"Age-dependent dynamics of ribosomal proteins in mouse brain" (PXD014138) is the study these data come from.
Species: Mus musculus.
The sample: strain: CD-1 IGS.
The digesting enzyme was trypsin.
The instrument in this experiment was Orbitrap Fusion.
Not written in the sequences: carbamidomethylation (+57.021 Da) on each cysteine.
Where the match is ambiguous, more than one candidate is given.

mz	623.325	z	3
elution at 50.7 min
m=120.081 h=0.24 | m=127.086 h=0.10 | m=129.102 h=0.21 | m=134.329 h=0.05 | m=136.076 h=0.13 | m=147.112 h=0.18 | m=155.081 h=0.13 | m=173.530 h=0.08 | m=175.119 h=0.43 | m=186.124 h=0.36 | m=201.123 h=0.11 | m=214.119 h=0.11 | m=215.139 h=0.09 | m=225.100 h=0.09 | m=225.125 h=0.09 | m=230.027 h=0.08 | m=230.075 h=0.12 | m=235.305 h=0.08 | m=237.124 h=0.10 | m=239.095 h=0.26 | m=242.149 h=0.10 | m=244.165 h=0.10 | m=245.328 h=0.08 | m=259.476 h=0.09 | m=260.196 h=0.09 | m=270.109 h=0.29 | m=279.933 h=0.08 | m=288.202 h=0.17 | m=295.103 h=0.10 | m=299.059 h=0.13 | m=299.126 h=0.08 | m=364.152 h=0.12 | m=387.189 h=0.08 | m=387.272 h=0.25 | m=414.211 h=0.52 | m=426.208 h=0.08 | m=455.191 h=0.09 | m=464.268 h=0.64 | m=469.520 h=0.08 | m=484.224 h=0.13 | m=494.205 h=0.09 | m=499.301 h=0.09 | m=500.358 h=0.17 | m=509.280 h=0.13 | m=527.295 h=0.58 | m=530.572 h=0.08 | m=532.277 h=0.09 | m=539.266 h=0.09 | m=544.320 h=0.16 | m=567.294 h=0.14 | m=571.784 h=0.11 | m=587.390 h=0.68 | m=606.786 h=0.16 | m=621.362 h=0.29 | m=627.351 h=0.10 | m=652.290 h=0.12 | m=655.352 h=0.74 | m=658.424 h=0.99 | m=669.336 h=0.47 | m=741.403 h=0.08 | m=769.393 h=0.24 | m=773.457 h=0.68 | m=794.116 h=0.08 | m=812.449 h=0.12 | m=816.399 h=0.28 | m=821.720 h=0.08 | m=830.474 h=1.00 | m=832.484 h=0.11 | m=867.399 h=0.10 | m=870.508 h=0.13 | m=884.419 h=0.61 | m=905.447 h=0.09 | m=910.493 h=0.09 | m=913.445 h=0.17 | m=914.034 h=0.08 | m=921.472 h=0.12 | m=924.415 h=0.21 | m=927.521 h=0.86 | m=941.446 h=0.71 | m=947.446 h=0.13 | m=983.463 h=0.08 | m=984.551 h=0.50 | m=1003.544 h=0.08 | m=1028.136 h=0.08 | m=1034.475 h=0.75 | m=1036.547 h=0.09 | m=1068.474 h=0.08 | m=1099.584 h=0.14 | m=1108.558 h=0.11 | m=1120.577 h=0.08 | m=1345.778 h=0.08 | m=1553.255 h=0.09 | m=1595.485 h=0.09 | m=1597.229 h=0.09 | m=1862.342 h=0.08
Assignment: GRAELQNDGPGDASLVLR
Assignment confidence: 99%
Next best: -
Chemical formula: C77H130N26O28
Calculated mass: 1866.9548 Da
Source protein: Hyaluronan and proteoglycan link protein 4 (Hapln4, Q80WM4)
Location: 115-132
Neutral mass: 1866.953 Da
Peak identities: y1 (175.119), y2 (288.202), y3 (387.272), y4 (500.358), y5 (587.390), y6 (658.424), y7 (773.457), y8 (830.474), y9 (927.521), y9(2+) (464.268), y10 (984.551), y11 (1099.584), b4 (414.211), b5 (527.295), b6 (655.352), b7 (769.393), b8 (884.419), b9 (941.446), y9-NH3 (910.493), b5-H2O (509.280), b8-NH3 (867.399), b9-NH3 (924.415), b11-H2O(2+) (539.266), a5 (499.301), a7 (741.403), a9 (913.445), internal GP-CO (127.086), internal GP (155.081), internal SL (201.123), internal LQ (242.149), internal DGP (270.109), internal DASL (387.189)
Likely also present: NVSMFPGNPER/2 at m/z 624.30, with b2 (214.119), y6 (669.336), y7 (816.399), y8 (947.446), y9 (1034.475)